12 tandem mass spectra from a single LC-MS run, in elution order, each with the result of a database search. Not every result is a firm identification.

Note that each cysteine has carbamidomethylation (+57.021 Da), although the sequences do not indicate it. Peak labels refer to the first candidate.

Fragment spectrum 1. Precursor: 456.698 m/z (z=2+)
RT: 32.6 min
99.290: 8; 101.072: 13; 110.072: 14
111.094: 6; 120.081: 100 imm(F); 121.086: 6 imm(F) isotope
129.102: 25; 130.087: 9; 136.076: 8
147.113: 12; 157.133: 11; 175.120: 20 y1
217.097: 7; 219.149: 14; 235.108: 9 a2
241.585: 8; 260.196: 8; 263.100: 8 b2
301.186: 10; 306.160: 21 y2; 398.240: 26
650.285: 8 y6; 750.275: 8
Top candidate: FDASADMR (strong)

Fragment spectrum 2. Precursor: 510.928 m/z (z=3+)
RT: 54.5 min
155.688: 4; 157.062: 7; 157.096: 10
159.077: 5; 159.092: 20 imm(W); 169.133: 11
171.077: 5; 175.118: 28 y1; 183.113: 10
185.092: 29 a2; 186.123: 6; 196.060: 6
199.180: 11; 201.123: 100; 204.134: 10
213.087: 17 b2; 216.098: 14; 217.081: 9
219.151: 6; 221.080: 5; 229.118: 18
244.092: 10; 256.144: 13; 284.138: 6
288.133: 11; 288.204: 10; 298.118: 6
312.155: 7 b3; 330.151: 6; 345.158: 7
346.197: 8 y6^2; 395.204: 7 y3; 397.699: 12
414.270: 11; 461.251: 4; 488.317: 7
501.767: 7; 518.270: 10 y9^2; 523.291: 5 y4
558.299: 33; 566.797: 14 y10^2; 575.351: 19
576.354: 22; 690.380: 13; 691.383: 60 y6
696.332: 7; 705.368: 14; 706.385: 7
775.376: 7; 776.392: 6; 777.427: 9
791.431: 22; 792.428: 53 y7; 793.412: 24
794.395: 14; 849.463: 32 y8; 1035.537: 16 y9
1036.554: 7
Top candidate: DPVSPWGTPAKGYR (very strong)

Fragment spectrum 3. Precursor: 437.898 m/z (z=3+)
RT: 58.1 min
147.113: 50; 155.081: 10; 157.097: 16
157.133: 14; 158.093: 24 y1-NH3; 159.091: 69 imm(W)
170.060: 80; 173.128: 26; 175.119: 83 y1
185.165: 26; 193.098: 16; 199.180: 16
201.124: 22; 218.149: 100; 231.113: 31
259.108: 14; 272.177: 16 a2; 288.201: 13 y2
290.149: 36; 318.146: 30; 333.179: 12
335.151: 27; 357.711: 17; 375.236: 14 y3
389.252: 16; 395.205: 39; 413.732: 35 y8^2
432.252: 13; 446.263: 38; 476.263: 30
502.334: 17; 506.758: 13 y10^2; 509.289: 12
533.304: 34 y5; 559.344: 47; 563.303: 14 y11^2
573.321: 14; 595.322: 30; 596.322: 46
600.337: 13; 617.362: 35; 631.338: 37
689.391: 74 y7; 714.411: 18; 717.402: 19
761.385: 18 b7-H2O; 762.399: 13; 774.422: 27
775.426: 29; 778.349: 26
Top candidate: WLADHGVSASLR (very strong)

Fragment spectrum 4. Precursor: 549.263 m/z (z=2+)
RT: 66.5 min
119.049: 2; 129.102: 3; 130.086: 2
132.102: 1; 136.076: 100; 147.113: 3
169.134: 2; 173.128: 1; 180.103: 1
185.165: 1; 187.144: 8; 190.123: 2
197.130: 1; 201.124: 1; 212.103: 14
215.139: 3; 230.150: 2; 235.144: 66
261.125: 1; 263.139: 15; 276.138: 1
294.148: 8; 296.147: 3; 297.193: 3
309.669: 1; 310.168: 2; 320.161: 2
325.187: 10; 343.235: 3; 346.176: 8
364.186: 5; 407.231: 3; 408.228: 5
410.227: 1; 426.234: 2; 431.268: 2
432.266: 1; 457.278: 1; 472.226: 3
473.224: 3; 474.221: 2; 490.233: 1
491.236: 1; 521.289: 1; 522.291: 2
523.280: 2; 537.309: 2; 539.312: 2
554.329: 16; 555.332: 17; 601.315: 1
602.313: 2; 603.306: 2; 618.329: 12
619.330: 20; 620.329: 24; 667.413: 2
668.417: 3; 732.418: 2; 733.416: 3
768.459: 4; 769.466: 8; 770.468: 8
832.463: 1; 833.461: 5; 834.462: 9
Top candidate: unassigned

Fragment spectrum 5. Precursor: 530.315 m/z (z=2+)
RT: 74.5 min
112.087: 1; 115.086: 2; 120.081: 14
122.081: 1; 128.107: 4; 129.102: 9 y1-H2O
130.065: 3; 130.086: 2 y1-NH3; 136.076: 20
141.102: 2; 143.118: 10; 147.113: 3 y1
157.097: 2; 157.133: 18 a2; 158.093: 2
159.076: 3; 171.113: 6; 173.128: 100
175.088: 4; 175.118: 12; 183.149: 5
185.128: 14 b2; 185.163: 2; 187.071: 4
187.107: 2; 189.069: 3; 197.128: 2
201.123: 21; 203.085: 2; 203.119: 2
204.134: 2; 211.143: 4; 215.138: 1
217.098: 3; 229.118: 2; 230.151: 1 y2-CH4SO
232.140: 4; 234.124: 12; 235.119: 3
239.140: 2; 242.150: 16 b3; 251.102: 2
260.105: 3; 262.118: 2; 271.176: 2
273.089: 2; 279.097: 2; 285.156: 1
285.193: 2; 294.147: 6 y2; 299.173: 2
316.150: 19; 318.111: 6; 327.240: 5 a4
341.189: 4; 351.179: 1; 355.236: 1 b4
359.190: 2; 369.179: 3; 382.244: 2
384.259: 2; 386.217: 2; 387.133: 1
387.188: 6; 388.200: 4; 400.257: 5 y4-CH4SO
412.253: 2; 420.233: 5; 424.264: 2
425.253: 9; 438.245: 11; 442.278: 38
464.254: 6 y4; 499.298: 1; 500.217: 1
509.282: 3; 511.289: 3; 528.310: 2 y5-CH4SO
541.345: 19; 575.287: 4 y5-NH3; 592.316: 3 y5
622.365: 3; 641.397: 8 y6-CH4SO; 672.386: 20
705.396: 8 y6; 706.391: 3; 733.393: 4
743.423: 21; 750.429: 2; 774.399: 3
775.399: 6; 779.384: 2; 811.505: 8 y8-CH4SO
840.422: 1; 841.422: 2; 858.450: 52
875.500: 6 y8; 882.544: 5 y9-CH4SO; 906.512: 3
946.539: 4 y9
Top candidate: IAGILQGIM[Oxidation]K (strong)
Likely interfering peptide: SIDAMVPIGR/2 at m/z 529.79, with 175.118 [y1], 201.123 [b2], 232.140 [y2], 316.150 [b3], 387.188 [b4], 442.278 [y4], 541.345 [y5], 672.386 [y6], 743.423 [y7], 858.450 [y8]

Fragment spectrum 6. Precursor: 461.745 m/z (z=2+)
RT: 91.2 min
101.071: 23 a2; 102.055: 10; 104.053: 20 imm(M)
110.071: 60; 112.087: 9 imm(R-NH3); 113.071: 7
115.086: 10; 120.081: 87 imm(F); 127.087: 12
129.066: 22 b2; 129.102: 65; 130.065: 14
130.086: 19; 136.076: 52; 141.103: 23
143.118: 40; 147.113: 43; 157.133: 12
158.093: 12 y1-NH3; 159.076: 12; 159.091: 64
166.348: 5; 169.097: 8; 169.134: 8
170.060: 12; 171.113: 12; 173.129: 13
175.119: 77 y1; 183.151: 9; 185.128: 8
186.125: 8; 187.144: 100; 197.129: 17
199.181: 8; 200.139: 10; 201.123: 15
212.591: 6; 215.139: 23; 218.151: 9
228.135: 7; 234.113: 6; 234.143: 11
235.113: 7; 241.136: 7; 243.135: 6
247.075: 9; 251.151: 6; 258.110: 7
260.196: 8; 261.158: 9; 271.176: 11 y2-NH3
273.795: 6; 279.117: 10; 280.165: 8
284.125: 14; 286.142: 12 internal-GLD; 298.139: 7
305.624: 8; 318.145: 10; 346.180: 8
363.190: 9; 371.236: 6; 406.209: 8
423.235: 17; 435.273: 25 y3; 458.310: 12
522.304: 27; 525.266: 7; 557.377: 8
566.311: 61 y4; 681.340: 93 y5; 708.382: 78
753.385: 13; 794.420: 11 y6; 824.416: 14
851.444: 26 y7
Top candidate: AGLDMFIR (very strong)

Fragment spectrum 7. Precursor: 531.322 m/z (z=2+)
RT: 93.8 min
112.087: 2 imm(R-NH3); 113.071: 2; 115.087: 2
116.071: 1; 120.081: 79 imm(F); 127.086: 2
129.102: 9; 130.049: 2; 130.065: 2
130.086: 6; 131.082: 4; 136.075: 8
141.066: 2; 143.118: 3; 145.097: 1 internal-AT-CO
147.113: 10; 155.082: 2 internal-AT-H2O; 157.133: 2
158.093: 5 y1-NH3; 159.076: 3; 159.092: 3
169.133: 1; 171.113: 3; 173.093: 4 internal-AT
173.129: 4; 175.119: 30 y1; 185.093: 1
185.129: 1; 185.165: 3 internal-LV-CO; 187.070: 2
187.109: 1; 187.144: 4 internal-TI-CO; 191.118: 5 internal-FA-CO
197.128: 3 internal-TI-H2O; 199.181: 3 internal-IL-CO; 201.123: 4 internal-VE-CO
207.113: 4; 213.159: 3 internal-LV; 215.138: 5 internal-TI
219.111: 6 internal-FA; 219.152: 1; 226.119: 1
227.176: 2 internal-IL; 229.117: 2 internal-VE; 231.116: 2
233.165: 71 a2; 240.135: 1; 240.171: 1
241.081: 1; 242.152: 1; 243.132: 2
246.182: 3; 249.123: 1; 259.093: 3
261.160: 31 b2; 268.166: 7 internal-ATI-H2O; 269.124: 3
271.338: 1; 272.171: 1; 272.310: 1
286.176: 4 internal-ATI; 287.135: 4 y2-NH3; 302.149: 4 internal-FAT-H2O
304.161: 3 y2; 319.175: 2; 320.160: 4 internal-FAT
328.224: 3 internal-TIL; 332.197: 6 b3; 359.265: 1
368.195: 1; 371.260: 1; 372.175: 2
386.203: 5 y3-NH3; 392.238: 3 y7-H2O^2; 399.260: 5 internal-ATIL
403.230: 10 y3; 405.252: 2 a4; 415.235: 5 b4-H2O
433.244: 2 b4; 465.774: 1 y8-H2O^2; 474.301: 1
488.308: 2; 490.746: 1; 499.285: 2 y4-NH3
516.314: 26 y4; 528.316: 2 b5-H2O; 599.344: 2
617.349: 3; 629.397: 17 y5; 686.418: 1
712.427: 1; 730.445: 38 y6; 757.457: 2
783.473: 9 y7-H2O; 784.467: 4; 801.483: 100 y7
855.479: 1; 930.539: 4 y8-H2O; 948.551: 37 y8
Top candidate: IFATILVER (very strong)

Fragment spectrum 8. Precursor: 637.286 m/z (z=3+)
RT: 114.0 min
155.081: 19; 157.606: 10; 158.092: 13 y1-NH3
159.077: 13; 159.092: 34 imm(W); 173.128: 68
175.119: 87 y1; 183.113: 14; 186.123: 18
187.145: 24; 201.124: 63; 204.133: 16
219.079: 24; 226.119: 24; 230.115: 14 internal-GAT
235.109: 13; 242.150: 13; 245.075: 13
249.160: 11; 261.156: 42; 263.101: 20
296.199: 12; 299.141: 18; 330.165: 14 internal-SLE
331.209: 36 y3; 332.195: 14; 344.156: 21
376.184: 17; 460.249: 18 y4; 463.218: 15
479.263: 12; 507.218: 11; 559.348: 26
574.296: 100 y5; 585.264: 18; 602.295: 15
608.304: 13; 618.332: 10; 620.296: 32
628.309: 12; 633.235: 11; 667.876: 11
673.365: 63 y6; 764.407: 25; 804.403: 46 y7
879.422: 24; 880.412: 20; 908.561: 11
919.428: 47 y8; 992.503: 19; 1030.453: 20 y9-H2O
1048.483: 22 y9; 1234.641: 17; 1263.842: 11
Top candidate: WDGATMSLEDMVNEGVR (very strong)

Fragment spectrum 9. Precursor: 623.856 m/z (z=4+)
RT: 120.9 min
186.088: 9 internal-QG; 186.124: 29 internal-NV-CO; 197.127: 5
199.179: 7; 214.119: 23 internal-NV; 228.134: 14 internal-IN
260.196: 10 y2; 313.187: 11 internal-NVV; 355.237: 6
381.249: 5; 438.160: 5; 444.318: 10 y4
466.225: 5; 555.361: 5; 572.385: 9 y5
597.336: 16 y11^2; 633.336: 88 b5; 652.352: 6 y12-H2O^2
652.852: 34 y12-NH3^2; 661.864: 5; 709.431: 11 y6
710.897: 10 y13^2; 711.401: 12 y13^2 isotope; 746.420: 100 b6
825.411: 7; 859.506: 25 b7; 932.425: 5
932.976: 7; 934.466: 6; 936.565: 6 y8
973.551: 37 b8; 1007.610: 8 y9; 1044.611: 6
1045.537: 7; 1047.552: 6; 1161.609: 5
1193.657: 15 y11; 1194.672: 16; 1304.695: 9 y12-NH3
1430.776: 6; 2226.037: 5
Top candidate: RVVYDLINVVQGEANLHQALIK (very strong)

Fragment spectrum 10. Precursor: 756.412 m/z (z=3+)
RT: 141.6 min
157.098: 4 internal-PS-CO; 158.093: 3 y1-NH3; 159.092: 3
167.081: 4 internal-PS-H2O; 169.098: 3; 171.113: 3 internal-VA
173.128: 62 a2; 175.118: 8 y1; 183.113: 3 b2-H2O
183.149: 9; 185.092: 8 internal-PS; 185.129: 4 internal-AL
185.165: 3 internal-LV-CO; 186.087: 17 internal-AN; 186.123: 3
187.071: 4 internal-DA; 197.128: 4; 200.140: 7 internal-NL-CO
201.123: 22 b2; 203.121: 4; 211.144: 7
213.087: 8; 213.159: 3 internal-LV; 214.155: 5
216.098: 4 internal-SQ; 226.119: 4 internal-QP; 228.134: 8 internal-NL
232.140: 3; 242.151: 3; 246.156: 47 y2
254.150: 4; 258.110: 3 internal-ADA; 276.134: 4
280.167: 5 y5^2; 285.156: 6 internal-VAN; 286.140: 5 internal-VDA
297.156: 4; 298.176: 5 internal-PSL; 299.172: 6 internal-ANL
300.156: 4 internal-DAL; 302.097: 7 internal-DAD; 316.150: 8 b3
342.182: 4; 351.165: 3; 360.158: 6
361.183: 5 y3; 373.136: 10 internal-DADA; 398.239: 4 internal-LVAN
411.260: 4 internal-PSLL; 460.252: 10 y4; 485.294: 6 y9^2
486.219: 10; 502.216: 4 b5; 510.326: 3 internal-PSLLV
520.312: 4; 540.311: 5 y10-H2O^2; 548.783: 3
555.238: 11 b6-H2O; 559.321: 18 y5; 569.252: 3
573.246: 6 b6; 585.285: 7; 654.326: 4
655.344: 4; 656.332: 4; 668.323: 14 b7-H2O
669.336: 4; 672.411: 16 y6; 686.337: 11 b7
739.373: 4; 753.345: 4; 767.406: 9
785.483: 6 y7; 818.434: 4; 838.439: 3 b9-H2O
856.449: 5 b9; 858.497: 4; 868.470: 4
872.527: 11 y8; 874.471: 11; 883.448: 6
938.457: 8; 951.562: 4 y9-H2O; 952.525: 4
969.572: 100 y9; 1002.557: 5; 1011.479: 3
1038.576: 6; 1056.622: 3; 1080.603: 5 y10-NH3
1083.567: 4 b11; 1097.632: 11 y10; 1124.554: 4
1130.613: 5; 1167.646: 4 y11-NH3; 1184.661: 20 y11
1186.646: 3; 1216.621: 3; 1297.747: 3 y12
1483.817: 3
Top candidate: TVDADALVANLSQPSLLVVDAR (very strong)

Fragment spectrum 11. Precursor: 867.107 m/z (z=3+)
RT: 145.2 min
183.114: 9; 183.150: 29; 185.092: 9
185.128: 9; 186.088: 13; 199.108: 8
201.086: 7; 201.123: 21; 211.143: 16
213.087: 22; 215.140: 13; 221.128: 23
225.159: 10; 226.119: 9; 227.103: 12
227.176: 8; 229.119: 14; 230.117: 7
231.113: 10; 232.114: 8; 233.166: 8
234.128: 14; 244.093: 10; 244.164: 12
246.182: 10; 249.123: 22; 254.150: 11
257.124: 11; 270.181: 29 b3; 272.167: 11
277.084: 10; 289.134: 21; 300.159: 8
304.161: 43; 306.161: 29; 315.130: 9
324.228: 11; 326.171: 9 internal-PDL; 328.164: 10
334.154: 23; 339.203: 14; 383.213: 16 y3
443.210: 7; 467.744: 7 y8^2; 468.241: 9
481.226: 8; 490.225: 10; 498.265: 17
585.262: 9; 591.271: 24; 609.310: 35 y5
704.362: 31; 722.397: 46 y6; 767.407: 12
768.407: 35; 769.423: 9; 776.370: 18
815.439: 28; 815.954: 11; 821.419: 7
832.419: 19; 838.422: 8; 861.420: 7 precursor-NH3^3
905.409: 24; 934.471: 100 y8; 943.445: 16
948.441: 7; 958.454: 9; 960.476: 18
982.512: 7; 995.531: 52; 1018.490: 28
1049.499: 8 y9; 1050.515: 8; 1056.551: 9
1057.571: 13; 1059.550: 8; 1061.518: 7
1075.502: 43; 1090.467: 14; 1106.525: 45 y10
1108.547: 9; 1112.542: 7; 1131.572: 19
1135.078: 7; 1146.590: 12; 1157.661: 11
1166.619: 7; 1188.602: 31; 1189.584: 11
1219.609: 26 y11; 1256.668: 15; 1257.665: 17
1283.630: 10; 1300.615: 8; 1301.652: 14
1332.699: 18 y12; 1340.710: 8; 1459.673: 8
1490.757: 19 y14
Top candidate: GLVYSVM[Oxidation]ETLGTLIGDPDLPEHAR (strong)
Likely interfering peptide: AANAEFNWADPLLLDQQLTADER/3 at m/z 867.76, with 257.124 [b3], 304.161 [y2], 328.164 [b4], 490.225 [y4], 591.271 [y5], 704.362 [y6], 832.419 [y7], 960.476 [y8], 1075.502 [y9]

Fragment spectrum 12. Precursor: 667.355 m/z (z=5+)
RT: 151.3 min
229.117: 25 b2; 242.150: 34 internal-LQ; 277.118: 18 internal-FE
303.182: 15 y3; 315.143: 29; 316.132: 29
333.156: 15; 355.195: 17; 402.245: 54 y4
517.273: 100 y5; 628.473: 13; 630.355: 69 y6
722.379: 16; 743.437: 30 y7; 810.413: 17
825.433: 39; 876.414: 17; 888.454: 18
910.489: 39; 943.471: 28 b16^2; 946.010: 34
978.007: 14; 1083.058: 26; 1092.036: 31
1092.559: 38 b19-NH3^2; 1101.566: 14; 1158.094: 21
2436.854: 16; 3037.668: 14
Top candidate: LDYFLGQEHPLQHHVAITTIFEIIDVAGR (strong)

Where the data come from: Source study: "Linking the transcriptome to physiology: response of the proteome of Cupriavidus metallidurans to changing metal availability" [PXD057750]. This sample is of Cupriavidus metallidurans CH34 origin. The sample: medium: Tris-buffered mineral salt medium with sodium gluconate. Digestion of the proteins employed trypsin. Fragmentation: HCD; instrument: Orbitrap Exploris 480.